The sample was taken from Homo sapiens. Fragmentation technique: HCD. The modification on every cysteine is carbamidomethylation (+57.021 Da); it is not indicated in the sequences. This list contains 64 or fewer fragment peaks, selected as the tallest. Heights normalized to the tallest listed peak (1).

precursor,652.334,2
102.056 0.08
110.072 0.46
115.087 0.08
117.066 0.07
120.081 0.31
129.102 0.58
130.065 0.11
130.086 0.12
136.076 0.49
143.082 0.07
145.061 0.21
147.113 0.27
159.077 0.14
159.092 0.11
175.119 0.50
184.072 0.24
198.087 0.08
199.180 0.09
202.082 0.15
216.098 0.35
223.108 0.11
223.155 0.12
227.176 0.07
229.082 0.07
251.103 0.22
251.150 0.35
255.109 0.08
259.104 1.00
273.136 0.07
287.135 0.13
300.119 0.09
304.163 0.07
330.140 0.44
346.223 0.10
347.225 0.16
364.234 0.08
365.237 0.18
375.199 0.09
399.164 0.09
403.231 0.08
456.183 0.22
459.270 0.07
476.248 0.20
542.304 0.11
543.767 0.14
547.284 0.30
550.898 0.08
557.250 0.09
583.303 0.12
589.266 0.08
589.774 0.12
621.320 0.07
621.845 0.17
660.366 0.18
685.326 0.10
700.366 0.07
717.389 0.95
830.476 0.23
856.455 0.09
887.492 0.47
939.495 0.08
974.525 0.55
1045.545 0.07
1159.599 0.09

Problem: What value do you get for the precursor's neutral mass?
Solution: Result 1302.653 Da; calc: (m/z − 1.00728) × 2.

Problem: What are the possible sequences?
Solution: [Carbamyl]-TGGASGLGLATAER
Conf.: 99%
Other possibilities: none

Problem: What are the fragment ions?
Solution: y1 at 175.119 | y2 at 304.163 | y3 at 375.199 | y4 at 476.248 | y5 at 547.284 | y6 at 660.366 | y7 at 717.389 | y8 at 830.476 | y9 at 887.492 | y10 at 974.525 | y13 at 1159.599 | b1 at 145.061 | b2 at 202.082 | b3 at 259.104 | b4 at 330.140 | y2-NH3 at 287.135 | y7-NH3 at 700.366 | b2-H2O at 184.072 | b5-H2O at 399.164 | b6-H2O at 456.183 | a1 at 117.066 | internal-AS at 159.077 | internal-GAS-H2O at 198.087 | internal-GAS at 216.098 | imm(E) at 102.056

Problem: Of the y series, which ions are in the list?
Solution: y1, y2, y3, y4, y5, y6, y7, y8, y9, y10 and y13.